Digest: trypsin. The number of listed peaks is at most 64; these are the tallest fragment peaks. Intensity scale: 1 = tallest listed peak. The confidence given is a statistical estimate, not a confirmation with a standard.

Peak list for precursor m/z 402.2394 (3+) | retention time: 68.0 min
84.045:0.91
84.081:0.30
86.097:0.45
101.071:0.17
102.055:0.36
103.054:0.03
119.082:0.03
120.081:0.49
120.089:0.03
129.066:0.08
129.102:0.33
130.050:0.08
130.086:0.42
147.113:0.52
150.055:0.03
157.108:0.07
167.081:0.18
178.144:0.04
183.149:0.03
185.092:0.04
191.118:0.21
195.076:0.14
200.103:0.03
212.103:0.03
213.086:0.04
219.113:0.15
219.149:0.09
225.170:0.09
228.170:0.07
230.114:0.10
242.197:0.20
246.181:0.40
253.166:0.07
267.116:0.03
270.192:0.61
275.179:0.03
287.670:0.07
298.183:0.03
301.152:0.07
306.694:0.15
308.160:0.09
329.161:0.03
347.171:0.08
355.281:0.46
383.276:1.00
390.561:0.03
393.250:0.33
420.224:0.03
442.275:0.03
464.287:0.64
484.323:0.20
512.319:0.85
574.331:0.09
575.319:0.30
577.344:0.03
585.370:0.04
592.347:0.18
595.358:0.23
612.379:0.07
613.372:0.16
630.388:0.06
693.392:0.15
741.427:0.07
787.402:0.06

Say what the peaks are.
84.045 immonium E-18, 84.081 immonium K-17, 86.097 immonium L/I, 101.071 immonium Q, 102.055 immonium E, 120.081 immonium F, 129.102 y1-18, 130.086 y1-17, 147.113 y1, 191.118 internal AF-28, 200.103 internal QA, 212.103 internal TQ-18, 219.113 internal AF, 228.170 y2-18, 230.114 internal TQ, 242.197 a2, 246.181 y2, 253.166 b2-17, 270.192 b2, 298.183 b5-18^2, 301.152 internal TQA, 347.171 internal QAF, 355.281 a3, 383.276 b3, 393.250 y3, 464.287 y4, 484.323 a4, 512.319 b4, 575.319 y5-17, 585.370 a5, 592.347 y5, 595.358 b5-18, 613.372 b5, 693.392 y6, 741.427 b6

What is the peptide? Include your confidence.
{"RLIETQAFVK": 0.99}

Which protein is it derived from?
Methyl-accepting chemotaxis protein TlpB (tlpB, A0A7K1NYX8, Helicobacter pylori), residues 349 to 358.

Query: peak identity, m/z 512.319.
The signal at m/z 512.319 is annotated b4: the first 4 residues (RLIE), charge 1+.

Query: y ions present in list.
y1, y2, y3, y4, y5 and y6.

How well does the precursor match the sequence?
The calculated m/z equals 402.2398; accordingly, the error equals -1.0 ppm.